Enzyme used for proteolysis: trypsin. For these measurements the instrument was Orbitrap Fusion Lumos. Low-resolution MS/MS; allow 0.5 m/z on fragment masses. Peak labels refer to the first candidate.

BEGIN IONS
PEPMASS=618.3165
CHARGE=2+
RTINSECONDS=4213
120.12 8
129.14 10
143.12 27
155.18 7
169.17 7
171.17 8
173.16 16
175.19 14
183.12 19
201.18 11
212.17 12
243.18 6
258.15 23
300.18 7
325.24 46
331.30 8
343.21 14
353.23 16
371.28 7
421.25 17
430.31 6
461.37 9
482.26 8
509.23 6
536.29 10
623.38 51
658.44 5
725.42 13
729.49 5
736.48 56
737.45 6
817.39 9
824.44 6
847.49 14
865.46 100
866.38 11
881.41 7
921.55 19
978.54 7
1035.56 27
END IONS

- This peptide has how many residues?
  A total of 11 residues.

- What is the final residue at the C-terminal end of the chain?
  Arginine (R)

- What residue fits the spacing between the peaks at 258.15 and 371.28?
  gap=113.13; residue=leucine or isoleucine (L/I); residue mass=113.08

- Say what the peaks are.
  [(865.46, "y7"), (736.48, "y6"), (623.38, "y5"), (1035.56, "y9"), (258.15, "b3"), (183.12, "b2-18"), (421.25, "y3"), (353.23, "b4-18"), (173.16, "a2"), (175.19, "y1"), (847.49, "y7-18"), (343.21, "a4"), (866.38, "y7+i"), (201.18, "b2"), (536.29, "y4"), (482.26, "b5-18"), (120.12, "imm(F)"), (978.54, "y8"), (371.28, "b4"), (737.45, "y6+i"), (509.23, "y9-18(2+)")]

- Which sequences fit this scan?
  1) EAGIELSDFVR	95%

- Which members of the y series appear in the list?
  y1, y3, y4, y5, y6, y7, y8 and y9.